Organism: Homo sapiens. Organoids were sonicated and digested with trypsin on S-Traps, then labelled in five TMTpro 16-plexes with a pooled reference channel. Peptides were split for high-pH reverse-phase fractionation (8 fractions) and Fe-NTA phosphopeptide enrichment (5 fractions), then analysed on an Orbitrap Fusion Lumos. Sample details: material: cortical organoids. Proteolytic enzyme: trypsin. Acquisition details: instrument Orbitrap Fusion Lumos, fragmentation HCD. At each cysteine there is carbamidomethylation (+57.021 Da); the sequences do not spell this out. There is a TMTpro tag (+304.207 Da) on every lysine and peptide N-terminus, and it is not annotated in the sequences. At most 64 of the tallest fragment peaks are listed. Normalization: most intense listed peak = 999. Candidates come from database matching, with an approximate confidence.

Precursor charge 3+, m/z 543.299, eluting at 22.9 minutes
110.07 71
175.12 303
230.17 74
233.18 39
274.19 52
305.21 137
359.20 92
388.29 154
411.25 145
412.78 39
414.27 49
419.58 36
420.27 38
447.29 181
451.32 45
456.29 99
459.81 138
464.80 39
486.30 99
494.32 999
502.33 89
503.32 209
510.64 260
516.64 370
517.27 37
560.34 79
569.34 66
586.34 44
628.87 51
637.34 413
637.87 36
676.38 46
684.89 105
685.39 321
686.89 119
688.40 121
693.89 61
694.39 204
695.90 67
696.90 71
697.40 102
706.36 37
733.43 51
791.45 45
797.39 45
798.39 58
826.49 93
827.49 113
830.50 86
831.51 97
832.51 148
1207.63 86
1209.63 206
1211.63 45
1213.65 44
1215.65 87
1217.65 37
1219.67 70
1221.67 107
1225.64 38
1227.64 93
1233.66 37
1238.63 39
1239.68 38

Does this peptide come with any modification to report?
Yes. To be listed: phosphorylation on S3.

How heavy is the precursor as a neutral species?
(m/z − 1.00728) × 3 = 1626.875 Da.

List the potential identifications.
- SKS[Phospho]PEHVR: near certain

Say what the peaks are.
110.07 [H immonium]; 175.12 [y1]; 274.19 [y2]; 305.21 [cleaved tag]; 411.25 [y3]; 412.78 [b2(2+)]; 447.29 [b3-98(2+)]; 510.64 [prec-98(3+)]; 560.34 [b5-98(2+)]; 628.87 [b6-98(2+)]; 637.34 [y5]; 706.36 [y6-98]

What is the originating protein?
Protocadherin-19 (PCDH19, Q8TAB3), residues 981 to 988.

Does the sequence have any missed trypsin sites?
It contains 1, located after K2.

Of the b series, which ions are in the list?
b2.

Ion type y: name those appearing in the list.
y1, y2, y3 and y5.